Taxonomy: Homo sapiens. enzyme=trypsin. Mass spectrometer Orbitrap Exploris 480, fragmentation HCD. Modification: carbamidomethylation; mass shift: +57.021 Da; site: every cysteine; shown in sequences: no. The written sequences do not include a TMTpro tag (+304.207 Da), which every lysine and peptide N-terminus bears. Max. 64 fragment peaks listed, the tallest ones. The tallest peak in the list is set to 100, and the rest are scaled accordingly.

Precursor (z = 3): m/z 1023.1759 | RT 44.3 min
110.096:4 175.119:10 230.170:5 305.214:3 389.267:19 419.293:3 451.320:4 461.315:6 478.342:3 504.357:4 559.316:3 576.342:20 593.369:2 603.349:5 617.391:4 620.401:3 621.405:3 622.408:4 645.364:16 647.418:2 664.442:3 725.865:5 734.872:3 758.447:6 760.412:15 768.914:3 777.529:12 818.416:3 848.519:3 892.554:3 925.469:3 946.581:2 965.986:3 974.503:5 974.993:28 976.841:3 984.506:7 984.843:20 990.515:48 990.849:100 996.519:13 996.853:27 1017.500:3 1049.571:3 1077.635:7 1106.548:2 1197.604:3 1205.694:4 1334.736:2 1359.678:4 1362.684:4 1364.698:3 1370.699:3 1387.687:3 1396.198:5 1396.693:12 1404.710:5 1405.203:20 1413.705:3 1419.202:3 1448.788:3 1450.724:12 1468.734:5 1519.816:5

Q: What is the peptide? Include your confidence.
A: RDS(+79.97)LGAYASQDANEQGQDLGKR
Confidence: 99%

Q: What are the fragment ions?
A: 990.849 -> parent-H3PO4+++ iso1 | 990.515 -> parent-H3PO4+++ | 576.342 -> b2 | 389.267 -> y4++ | 645.364 -> b3-H3PO4 | 760.412 -> y11++ | 777.529 -> y4 | 1450.724 -> b11-H3PO4 | 175.119 -> y1 | 1077.635 -> y7 | 461.315 -> b1 | 758.447 -> b4-H3PO4 | 603.349 -> y8++ | 725.865 -> b11-H3PO4++ | 1519.816 -> y11 | 1205.694 -> y8 | 925.469 -> y14++ | 664.442 -> y3 | 1017.500 -> parent-NH3+++ | 305.214 -> cleaved tag | 1049.571 -> b7-H3PO4 | 892.554 -> y5 | 559.316 -> b2-NH3 | 1448.788 -> y10 | 1197.604 -> y20-H3PO4++ | 1334.736 -> y9 | 1106.548 -> y18++ | 647.418 -> y3-NH3

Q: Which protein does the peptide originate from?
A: 182 kDa tankyrase-1-binding protein (TNKS1BP1, Q9C0C2), residues 891 to 912.

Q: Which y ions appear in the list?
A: y1, y3, y4, y5, y7, y8, y9, y10, y11, y14 and y18.